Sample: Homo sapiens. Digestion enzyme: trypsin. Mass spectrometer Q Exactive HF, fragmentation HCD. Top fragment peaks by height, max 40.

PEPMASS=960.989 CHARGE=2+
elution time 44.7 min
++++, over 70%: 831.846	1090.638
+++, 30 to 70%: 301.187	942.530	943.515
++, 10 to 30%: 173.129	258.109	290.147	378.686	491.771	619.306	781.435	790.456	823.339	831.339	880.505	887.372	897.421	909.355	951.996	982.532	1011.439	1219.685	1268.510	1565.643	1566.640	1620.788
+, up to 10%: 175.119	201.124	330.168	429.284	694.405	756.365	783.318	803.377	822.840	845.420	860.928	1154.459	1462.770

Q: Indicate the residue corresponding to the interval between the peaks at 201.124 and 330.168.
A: The difference is 129.044, which corresponds to glutamate (E), residue mass 129.043.

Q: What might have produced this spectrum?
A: SLEEDQEPIVSHQKPGK
Match confidence: firm, 99%

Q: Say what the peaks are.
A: a2 173.129; b2 201.124; y3 301.187; b3 330.168; y4 429.284; y6 694.405; y7 781.435; b7 831.339; y15^2 860.928; y8 880.505; precursor-H2O^2 951.996; y10 1090.638; y11 1219.685; y13 1462.770; b14 1620.788

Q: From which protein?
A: Elongin-A (ELOA, Q14241), residues 196 to 212.

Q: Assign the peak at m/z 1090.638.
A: m/z: 1090.638 | Ion: y10 | Description: the last 10 residues (PIVSHQKPGK), charge 1+